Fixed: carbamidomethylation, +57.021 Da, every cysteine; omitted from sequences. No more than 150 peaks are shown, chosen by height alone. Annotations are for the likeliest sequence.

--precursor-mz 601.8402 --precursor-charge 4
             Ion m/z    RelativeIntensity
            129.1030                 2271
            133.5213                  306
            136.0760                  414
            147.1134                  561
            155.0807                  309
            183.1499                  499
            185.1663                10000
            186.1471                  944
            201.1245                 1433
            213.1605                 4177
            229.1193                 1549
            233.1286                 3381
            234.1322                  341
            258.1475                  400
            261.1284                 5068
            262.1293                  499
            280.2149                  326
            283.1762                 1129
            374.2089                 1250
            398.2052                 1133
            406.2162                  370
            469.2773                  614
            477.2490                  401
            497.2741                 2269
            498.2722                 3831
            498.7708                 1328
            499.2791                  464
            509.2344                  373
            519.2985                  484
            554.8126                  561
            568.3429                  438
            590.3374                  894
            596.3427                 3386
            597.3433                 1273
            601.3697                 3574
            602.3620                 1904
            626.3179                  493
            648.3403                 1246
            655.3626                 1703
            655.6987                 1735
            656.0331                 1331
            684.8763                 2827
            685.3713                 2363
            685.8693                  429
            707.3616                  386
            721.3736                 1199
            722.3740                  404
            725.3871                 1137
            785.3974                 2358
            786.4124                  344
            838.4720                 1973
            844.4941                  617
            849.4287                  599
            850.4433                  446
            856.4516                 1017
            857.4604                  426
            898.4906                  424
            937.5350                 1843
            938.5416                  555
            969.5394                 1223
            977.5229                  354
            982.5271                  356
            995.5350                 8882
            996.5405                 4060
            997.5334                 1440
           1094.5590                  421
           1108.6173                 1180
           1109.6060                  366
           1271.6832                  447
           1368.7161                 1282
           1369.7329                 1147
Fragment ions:
mz,ion
147.11,y1
406.22,y3
519.30,y4
648.34,y5
785.40,y6
898.49,y7
995.54,y8
498.27,y8 2+
1108.62,y9
554.81,y9 2+
1271.68,y10
1368.72,y11
684.88,y11 2+
982.53,y17 2+
655.36,y17 3+
213.16,b2
838.47,b8
937.54,b9
469.28,b9 2+
129.10,y1-H2O
258.15,y2-NH3
977.52,y8-H2O
725.39,y12-H2O 2+
185.17,a2
155.08,internal PG
201.12,internal VE-CO
229.12,internal VE
283.18,internal PGK
374.21,internal PYL
398.21,internal PGKD
477.25,internal PLHE
497.27,internal PGKDV
596.34,internal PGKDVV
721.37,internal PLHELM
136.08,imm(Y)
498.77,y8 2+ isotope
597.34,internal PGKDVV isotope
655.70,y17 3+ isotope
656.03,y17 3+ 2nd isotope
722.37,internal PLHELM isotope
938.54,b9 isotope
996.54,y8 isotope
ID: VIVEPGKDVVPYLPLHELMQK (confident, 99%)
Molecular formula: C112H182N26O30S | Theoretical neutral mass: 2403.3236 Da | Precursor mass error: +3.4 ppm | Intensity explained: 71% | Bonds covered: 14 of 20 | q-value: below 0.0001 | Protein match: Protein HflK (hlfK, Q57CB1) | Location: 344-364 | Precursor neutral mass: 2403.332 Da

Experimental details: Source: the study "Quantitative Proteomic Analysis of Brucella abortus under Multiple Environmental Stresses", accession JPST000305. Material from Brucella abortus was analysed. Protein digestion was performed with trypsin. Instrument of acquisition: Q Exactive.